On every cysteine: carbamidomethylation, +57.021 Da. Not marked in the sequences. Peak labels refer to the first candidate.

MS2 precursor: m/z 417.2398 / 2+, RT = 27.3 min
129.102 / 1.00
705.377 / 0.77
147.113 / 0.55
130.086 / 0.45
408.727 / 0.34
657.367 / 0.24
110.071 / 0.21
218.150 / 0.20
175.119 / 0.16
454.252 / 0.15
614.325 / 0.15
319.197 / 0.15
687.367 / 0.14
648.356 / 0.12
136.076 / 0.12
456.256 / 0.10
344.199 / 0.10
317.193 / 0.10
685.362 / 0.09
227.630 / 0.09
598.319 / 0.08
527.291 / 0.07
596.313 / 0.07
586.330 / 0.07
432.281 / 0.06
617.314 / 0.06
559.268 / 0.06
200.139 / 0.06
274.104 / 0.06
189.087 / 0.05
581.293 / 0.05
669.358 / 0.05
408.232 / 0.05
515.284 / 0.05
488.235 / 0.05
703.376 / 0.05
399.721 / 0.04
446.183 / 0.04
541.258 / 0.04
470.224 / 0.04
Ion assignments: 147.11 = y1 +K | 218.15 = y2 +A | 319.20 = y3 +T | 432.28 = y4 +L | 648.36 = y6 +SE | 705.38 = y7 +G | 515.28 = b5 | 687.37 = b7 +TA | 129.10 = y1-H2O | 130.09 = y1-NH3 | 200.14 = y2-H2O | 598.32 = b6-H2O | 669.36 = b7-H2O | 408.23 = parent-H2O++ | 408.73 = parent-NH3++ | 274.10 = GSE internal
Peptide candidates: {"KGSELTAK": "99%"}
Elemental formula: C35H64N10O13 | Theoretical neutral mass: 832.4654 Da | Matched intensity: 65% | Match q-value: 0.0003 | Order not shown by the fragments: S3-E4

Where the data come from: Protease: trypsin. Instrument: Orbitrap Exploris 480, HCD.